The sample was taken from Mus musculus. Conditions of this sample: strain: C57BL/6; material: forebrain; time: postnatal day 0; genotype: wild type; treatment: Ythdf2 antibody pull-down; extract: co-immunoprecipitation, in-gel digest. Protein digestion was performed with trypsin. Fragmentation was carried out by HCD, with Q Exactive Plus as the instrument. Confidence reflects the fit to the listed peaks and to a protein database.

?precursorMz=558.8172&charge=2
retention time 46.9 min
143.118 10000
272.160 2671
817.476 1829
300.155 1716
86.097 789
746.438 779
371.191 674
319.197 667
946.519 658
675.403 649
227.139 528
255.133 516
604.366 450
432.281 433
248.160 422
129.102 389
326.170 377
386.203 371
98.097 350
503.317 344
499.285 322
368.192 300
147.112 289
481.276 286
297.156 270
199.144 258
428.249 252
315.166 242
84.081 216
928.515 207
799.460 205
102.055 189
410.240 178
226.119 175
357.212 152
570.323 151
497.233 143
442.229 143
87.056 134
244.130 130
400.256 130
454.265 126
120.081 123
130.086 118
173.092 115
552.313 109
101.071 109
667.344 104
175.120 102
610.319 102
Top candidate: [Carbamidomethyl]-LEAAATALATK (0.80)
Neutral mass: 1115.620 Da
Identified fragments:
147.112 y1
248.160 y2
319.197 y3
432.281 y4
503.317 y5
604.366 y6
675.403 y7
746.438 y8
817.476 y9
946.519 y10
300.155 b2
371.191 b3
442.229 b4
129.102 y1-H2O
130.086 y1-NH3
799.460 y9-H2O
928.515 y10-H2O
667.344 b7-H2O
143.118 a1
272.160 a2
173.092 internal AT
226.119 internal AAT-H2O
244.130 internal AAT
315.166 internal AAAT
357.212 internal ATAL
84.081 immonium K-NH3
86.097 immonium L/I
102.055 immonium E